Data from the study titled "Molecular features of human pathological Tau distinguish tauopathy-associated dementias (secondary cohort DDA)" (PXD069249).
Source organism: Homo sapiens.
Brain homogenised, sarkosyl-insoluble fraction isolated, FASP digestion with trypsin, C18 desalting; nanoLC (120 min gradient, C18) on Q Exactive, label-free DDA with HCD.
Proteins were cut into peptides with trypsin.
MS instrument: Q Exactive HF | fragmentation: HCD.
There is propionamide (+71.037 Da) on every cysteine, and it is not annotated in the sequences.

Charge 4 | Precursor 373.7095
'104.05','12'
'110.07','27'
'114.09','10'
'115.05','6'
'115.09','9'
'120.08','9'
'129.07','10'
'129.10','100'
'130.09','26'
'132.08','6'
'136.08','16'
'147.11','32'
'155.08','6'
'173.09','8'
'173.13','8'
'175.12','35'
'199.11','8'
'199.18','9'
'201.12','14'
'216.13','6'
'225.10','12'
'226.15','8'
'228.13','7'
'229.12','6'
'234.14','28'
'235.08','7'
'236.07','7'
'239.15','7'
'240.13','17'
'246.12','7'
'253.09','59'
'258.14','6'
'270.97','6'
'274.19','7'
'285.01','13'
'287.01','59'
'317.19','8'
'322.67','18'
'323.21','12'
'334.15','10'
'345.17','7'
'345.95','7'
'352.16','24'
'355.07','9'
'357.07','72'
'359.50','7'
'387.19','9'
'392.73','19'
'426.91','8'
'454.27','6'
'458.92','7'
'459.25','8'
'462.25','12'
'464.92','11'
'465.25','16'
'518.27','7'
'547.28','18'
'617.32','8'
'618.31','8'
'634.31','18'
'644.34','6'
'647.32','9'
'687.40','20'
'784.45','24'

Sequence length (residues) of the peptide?
13 amino acid residues.

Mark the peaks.
110.07 imm. H, 129.10 y1-H2O, 130.09 y1-NH3, 147.11 y1, 173.09 y3-H2O^2, 216.13 y2-H2O, 234.14 y2, 323.21 KPP internal, 334.15 b3-H2O, 345.17 y3-H2O, 352.16 b3, 392.73 y7^2, 454.27 VEKP internal, 462.25 y4, 464.92 y12^3, 465.25 y12^3 M+1, 687.40 y6, 784.45 y7

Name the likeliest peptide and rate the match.
VN(deam)HVEKPPKVESK
Conf.: very likely, 95%